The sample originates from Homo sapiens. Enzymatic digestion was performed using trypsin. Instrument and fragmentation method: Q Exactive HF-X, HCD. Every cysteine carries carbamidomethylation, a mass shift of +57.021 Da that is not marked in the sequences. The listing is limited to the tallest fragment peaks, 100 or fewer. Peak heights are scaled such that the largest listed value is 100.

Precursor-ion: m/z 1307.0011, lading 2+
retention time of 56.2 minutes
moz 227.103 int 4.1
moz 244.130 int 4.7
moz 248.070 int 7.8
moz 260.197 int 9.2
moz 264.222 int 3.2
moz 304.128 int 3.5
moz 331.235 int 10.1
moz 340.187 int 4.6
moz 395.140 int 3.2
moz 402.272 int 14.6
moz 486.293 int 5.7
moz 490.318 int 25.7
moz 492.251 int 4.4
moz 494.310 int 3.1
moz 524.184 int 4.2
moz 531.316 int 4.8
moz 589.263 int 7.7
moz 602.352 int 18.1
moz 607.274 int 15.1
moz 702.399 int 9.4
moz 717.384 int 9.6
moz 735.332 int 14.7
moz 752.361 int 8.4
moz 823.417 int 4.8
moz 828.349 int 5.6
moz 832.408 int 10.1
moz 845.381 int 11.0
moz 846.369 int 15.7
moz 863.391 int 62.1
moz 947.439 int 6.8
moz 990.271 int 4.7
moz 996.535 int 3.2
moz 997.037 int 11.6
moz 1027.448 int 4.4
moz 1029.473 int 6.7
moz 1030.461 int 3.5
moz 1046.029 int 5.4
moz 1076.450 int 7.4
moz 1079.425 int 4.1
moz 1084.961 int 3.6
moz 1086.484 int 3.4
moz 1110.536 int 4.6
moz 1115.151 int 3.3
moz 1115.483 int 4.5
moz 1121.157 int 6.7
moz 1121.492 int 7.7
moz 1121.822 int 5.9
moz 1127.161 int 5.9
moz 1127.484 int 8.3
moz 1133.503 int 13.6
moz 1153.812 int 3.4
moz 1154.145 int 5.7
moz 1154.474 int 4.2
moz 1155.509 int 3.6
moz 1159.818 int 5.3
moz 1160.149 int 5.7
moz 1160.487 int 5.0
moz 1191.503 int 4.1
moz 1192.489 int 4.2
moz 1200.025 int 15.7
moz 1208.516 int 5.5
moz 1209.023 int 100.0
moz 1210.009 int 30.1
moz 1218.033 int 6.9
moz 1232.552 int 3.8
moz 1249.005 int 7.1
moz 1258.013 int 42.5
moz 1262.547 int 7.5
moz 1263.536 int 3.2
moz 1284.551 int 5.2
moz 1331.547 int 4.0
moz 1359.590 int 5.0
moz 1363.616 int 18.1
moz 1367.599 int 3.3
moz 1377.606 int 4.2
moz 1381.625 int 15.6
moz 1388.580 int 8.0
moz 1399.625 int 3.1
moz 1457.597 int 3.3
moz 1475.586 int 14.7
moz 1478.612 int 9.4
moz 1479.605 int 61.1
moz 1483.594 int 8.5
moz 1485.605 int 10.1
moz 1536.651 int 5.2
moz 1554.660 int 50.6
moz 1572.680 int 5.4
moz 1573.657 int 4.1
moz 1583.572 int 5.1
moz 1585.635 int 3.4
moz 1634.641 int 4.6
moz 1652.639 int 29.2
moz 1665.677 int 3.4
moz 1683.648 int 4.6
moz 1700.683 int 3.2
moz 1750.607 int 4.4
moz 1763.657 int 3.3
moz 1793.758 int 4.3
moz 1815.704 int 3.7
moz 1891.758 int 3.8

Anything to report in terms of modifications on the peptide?
Yes; phosphorylation on S9 and phosphorylation on S11.

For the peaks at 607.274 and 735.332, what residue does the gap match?
The match is glutamine (Q): gap 128.058, residue mass 128.059.

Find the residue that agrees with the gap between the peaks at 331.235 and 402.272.
Difference 71.037, in line with alanine (A) (residue mass 71.037).

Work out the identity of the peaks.
260.20 y2+ | 331.24 y3+ | 402.27 y4+ | 492.25 b4+ | 531.32 y5+ | 589.26 b5-H2O+ | 602.35 y6+ | 607.27 b5+ | 717.38 y7+ | 735.33 b6+ | 832.41 y8+ | 845.38 b7-H2O+ | 846.37 b7-NH3+ | 863.39 b7+ | 947.44 y9+ | 1029.47 b9-H3PO4+ | 1076.45 y20-H3PO4++ | 1086.48 b10-H3PO4+ | 1115.48 y11-H2O+ | 1133.50 y11+ | 1258.01 precursor-H3PO4++ | 1262.55 y12+ | 1388.58 y14-H3PO4+ | 1652.64 y16-H3PO4+ | 1750.61 y16+

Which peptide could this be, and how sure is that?
FTDKDQQPS(+79.97)GS(+79.97)EGEDDDAEAALK
Estimated confidence: 0.99